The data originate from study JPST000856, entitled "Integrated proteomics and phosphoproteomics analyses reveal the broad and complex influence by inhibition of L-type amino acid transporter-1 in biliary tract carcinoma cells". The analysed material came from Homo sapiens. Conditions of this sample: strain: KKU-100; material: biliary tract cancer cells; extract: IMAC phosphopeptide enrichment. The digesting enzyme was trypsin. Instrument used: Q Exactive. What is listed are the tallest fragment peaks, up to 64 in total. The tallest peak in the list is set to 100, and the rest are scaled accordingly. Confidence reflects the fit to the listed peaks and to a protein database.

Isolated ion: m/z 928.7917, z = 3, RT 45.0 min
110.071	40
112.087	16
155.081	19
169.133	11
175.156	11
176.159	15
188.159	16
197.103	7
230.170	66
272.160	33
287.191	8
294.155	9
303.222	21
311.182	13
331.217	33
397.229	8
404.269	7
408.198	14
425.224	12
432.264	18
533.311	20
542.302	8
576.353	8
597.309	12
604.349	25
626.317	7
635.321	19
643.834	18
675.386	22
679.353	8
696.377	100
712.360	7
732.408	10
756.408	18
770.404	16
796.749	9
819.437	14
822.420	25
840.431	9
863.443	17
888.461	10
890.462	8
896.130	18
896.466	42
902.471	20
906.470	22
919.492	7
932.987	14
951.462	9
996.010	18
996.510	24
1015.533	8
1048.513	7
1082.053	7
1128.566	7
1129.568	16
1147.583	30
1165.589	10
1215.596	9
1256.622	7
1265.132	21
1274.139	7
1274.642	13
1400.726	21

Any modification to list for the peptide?
Yes, the following: a TMT 6/10/11-plex tag on the N-terminus and phosphorylation on S19.

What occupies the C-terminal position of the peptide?
The residue is valine (V).

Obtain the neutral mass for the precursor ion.
With 1.00728 as the proton mass, (m/z − 1.00728) × 3 = 2783.353 Da.

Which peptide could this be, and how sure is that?
[TMT6plex]-TTTAAGSSHSRPGVPVEGS[Phospho]PGRNPGV
Posterior probability: 0.99

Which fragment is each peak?
y7 = 696.38 | tag ion = 230.17 | precursor-H3PO4(3+) isotope = 896.47 | Imm-H = 110.07 | y3 = 272.16 | b1 = 331.22 | y12-H3PO4 = 1147.58 | y9-H3PO4 = 822.42 | b4 = 604.35 | b19-H3PO4(2+) isotope = 996.51 | b5 = 675.39 | b8 = 906.47 | a1 = 303.22 | y15-H3PO4 = 1400.73 | b3 = 533.31 | b11-NH3(2+) = 635.32 | int PG = 155.08 | b2 = 432.26 | b11(2+) = 643.83 | b19-H3PO4(2+) = 996.01 | precursor-H3PO4(3+) = 896.13 | Imm-R-NH3 = 112.09 | b14(2+) = 770.40 | b17(2+) = 932.99 | b7 = 819.44 | int RPG = 311.18 | int PGRN = 425.22 | b6 = 732.41 | b8-H2O = 888.46 | y10-H3PO4 = 951.46 | a4 = 576.35 | y5 = 542.30 | y7-NH3 = 679.35 | b13-NH3(2+) = 712.36 | a2 = 404.27